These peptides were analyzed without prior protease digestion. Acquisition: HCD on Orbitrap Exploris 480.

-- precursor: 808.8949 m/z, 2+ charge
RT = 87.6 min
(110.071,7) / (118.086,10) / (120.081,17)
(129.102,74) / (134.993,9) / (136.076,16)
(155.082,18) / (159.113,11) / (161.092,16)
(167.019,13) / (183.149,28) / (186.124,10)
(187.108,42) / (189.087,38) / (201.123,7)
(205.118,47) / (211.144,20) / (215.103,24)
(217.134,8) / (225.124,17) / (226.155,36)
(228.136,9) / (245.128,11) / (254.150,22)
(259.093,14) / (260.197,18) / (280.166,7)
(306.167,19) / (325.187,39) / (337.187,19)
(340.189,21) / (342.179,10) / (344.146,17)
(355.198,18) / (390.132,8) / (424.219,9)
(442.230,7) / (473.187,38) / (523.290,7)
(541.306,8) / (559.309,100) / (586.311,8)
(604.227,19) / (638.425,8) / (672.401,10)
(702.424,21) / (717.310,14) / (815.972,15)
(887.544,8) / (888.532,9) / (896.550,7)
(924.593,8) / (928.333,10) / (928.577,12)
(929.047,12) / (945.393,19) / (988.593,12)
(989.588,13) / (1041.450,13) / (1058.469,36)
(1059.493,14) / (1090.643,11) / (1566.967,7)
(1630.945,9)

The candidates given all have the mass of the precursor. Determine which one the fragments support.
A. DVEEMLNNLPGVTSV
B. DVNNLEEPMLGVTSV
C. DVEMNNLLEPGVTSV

A
Matched b and y fragment ions: 12 for A, 4 for B and 7 for C.

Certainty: 99%
Assignments:
m/z 118.086: y1
m/z 205.118: y2
m/z 306.167: y3
m/z 559.309: y6
m/z 672.401: y7
m/z 215.103: b2
m/z 344.146: b3
m/z 473.187: b4
m/z 604.227: b5
m/z 717.310: b6
m/z 945.393: b8
m/z 1058.469: b9
m/z 541.306: y6-H2O
m/z 1041.450: b9-NH3
m/z 187.108: a2
m/z 254.150: int(PGV)
m/z 325.187: int(NLP)
m/z 342.179: int(LNN)
m/z 355.198: int(PGVT)
m/z 390.132: int(EEM)
m/z 442.230: int(PGVTS)